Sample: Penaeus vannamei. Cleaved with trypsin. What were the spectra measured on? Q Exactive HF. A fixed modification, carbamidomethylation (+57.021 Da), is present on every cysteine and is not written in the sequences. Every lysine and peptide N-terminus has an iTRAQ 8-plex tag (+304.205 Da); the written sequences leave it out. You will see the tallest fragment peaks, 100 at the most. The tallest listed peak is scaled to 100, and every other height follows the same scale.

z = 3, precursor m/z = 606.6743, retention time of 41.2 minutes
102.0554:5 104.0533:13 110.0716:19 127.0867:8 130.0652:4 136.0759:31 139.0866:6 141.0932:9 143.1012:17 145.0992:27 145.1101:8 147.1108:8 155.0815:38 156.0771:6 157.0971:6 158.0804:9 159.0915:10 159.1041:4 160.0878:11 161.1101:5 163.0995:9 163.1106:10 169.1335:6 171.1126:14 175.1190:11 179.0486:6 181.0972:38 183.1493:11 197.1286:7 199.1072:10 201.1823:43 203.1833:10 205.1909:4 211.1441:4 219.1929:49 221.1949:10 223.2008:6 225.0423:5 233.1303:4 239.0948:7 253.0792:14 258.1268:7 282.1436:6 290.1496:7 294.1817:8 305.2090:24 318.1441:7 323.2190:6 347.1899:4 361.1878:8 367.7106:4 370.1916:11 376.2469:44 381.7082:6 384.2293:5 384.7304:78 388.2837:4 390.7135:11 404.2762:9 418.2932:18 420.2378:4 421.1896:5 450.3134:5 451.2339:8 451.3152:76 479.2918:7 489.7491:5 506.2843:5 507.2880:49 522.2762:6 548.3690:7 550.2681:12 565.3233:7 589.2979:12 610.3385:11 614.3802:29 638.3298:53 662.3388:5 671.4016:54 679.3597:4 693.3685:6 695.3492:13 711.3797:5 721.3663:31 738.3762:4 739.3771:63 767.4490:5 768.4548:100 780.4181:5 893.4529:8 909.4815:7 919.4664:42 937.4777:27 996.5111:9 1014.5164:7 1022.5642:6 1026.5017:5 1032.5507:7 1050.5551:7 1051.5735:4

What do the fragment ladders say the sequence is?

The neutral mass calculated from the precursor m/z 606.6743 and charge 3+ is 1817.001 Da.

The y ladder begins at 19.018 (water plus a proton) and is read from the C-terminus:
y1 451.3152: +432.2974 = K(+304.21)
y2 614.3802: +163.0650 = Y
y3 671.4016: +57.0214 = G
y4 768.4548: +97.0532 = P
MH+ exceeds the last y ion by 1049.55, corresponding to an unassigned stretch

Reading the b ions from the N-terminus, with a proton (1.007) as the start:
b1 376.2469: +375.2396 = A with the terminal +304.21
b2 507.2880: +131.0411 = M
b3 638.3298: +131.0418 = M
b4 739.3771: +101.0473 = T
b6 937.4777: +198.1006 = a gap, perhaps P + T
b7 1050.5551: +113.0774 = L/I

Combined: AMMT<gap 198.1006>LPGYK. These steps give only the mass of each gap. Leu and Ile weigh the same, so both are written L.

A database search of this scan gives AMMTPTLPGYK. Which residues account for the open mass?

198.1006 = PT (calculated 198.100)
Its calculated mass is 1817.004 Da, and the precursor gives 1817.001.

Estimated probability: 99%
Peak labels: immonium M at 104.0533, internal PG-CO at 127.0867, immonium Y at 136.0759, internal PG at 155.0815, internal TP-CO at 171.1126, internal TP-H2O at 181.0972, internal LP-CO at 183.1493, internal TP at 199.1072, internal LP at 211.1441, internal PGY at 318.1441, b1 at 376.2469, y4 2+ at 384.7304, y1 at 451.3152, a2 at 479.2918, b2 at 507.2880, a3 at 610.3385, y2 at 614.3802, b3 at 638.3298, y3 at 671.4016, a4 at 711.3797, b4-H2O at 721.3663, b4 at 739.3771, y4 at 768.4548, a6 at 909.4815, b6-H2O at 919.4664, b6 at 937.4777, a7 at 1022.5642, b7-H2O at 1032.5507, b7 at 1050.5551